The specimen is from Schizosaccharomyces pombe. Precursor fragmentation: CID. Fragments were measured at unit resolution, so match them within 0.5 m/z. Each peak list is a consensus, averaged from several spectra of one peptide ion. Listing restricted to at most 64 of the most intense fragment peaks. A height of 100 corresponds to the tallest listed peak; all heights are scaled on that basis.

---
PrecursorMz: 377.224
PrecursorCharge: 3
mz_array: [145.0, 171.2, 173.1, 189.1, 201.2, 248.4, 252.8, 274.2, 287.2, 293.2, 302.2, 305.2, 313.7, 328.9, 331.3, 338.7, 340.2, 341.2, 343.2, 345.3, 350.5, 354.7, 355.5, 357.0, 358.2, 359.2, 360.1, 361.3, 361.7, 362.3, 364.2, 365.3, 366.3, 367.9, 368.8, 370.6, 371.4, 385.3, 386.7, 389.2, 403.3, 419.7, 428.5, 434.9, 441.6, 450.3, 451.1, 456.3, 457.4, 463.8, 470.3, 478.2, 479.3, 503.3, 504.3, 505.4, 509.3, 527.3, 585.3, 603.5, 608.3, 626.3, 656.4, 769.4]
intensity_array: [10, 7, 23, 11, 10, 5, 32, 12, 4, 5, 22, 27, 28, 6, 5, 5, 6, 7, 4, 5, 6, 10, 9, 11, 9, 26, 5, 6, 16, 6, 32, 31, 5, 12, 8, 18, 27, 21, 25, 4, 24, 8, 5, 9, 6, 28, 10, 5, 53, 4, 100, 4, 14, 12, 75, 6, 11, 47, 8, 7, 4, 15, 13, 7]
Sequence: TAAVLAVTEVR
Probability: 99%
Could also be: none found
Modified residues: none; Formula: C49H88N14O16; Monoisotopic mass: 1128.6503 Da; Share of listed intensity explained: 45%; Organism: Schizosaccharomyces pombe; Order not fixed by the main ion series: T1-A2, A3-V4, V10-R11
Peak labels:
* 504.3 = y4
* 527.3 = b6
* 252.8 = y4^2+
* 364.2 = b8^2+
* 313.7 = b7^2+
* 371.4 = precursor-H2O^3+
* 403.3 = y3
* 173.1 = b2
* 302.2 = y5^2+
* 385.3 = y7-H2O^2+ or y3-H2O
* 626.3 = b7
* 479.3 = y9^2+
* 656.4 = y6-H2O
* 274.2 = y2
* 509.3 = b6-H2O
* 434.9 = y8-H2O^2+
* 419.7 = b9-H2O^2+
* 585.3 = y5-H2O
* 603.5 = y5
* 505.4 = y4 iso1
* 456.3 = b5
* 343.2 = b4